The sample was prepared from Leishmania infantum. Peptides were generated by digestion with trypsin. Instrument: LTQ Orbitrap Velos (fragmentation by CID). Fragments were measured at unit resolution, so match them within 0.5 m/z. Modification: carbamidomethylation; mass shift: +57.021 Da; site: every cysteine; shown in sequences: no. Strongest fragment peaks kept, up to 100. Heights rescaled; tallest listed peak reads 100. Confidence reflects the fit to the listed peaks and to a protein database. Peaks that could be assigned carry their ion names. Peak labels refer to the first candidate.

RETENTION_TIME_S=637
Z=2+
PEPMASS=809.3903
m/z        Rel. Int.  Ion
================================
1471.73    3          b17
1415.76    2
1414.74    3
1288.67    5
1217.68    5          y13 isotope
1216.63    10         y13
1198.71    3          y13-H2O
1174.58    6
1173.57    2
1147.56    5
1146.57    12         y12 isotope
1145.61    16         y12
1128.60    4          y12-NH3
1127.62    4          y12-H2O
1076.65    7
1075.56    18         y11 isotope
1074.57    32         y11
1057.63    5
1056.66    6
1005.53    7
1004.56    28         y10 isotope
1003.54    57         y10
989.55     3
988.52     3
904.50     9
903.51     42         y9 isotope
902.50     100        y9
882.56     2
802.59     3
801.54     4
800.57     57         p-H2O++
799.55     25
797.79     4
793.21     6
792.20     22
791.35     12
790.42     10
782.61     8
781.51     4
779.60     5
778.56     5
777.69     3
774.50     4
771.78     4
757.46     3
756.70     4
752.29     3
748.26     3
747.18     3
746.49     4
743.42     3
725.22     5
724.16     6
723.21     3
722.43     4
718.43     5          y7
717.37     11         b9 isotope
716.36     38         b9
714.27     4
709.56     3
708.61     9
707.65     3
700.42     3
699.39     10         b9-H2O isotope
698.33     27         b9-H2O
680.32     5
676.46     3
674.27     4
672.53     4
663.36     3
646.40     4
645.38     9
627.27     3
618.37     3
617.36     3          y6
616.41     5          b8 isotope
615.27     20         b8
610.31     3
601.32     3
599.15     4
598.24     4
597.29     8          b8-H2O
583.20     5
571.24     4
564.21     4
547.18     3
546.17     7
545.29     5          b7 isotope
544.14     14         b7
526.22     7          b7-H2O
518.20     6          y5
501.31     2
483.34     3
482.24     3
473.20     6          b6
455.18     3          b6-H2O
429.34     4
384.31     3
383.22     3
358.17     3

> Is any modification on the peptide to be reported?
No reportable modification.

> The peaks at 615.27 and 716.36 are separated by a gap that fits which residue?
The two peaks differ by 101.09; this matches threonine (T), residue mass 101.05.

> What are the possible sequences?
#1 ADSGAAAATPSTVNEAGK (99%)

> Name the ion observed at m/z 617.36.
Ion: y6. m/z: 617.36. Corresponds to the last 6 residues (VNEAGK), charge 1+.